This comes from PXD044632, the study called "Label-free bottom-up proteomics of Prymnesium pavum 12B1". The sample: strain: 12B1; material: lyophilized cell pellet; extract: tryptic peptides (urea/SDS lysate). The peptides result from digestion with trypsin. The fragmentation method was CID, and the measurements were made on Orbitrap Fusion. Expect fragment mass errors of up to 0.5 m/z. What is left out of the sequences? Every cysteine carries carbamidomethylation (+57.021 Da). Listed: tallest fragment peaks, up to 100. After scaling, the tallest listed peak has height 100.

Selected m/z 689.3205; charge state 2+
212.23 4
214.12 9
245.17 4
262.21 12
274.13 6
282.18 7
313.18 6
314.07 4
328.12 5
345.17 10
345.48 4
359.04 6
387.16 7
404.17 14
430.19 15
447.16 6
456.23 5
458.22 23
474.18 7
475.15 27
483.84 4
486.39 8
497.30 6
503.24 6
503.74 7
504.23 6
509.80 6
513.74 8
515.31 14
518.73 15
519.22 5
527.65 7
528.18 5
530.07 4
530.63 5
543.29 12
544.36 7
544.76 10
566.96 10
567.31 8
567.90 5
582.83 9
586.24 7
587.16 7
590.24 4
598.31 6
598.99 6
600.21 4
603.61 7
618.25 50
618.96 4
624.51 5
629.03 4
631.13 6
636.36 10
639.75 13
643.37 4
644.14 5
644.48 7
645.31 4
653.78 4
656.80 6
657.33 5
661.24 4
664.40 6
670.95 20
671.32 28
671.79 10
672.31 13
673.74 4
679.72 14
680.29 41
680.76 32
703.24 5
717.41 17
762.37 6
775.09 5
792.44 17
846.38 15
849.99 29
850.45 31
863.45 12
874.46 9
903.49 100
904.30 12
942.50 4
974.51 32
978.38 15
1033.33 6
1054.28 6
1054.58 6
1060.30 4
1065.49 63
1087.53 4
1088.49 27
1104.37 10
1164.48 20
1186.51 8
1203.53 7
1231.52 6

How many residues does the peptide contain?
The peptide has 13 residues.

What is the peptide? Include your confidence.
* AAFNAGENEEAVR [99%]

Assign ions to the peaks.
y8: 903.49
y11²⁺: 618.25
p-H2O²⁺: 680.29
y9: 974.51
y10: 1088.49
b5: 475.15
b5-NH3: 458.22
y6: 717.41
y7: 846.38
b4: 404.17
b6-NH3: 515.31
a3: 262.21
y3: 345.17
y10²⁺: 544.76
b11: 1104.37
b12-NH3: 1186.51
b4-NH3: 387.16
y5-NH3: 586.24
b12: 1203.53
y4: 474.18
b10: 1033.33
y2: 274.13
a5: 447.16
y4-H2O: 456.23
b11-NH3: 1087.53
b7: 661.24
b7-H2O: 643.37

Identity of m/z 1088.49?
m/z 1088.49 is labelled y10, which refers to the last 10 residues (NAGENEEAVR), charge 1+.

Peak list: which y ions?
y2, y3, y4, y6, y7, y8, y9, y10 and y11.

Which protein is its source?
Uncharacterized protein (AB1Y20_020150, A0AB34JSS1), residues 10 to 22.